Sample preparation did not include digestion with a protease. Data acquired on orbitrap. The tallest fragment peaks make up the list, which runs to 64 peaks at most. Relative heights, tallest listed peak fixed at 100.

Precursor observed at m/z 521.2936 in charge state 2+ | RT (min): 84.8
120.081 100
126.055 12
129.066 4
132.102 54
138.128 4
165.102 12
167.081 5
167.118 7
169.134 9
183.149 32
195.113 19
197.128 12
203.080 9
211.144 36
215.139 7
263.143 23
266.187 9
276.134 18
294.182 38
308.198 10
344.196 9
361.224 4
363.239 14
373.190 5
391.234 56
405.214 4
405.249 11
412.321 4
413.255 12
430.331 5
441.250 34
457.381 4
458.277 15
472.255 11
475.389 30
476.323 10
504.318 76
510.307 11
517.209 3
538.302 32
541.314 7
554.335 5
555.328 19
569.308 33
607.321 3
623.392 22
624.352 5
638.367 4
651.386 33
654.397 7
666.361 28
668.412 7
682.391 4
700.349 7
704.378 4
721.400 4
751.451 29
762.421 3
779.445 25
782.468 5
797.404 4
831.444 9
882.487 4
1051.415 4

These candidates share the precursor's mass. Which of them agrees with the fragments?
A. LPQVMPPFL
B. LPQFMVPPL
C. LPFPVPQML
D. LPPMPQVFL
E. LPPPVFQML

Answer: E (LPPPVFQML). Matches (b and y ions) = 5 for A, 3 for B, 7 for C, 4 for D and 9 for E.

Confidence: confident
Peak assignments: 132.10 -> y(1), 263.14 -> y(2), 831.44 -> y(7), 211.14 -> b(2), 308.20 -> b(3), 405.25 -> b(4), 504.32 -> b(5), 651.39 -> b(6), 779.45 -> b(7), 373.19 -> y(3)-H2O, 762.42 -> b(7)-NH3, 183.15 -> a(2), 476.32 -> a(5), 623.39 -> a(6), 751.45 -> a(7), 294.18 -> internal-PPV, 344.20 -> internal-PVF, 391.23 -> internal-PPPV, 441.25 -> internal-PPVF, 472.26 -> internal-PVFQ, 538.30 -> internal-PPPVF, 569.31 -> internal-PPVFQ, 666.36 -> internal-PPPVFQ, 700.35 -> internal-PPVFQM, 120.08 -> F immonium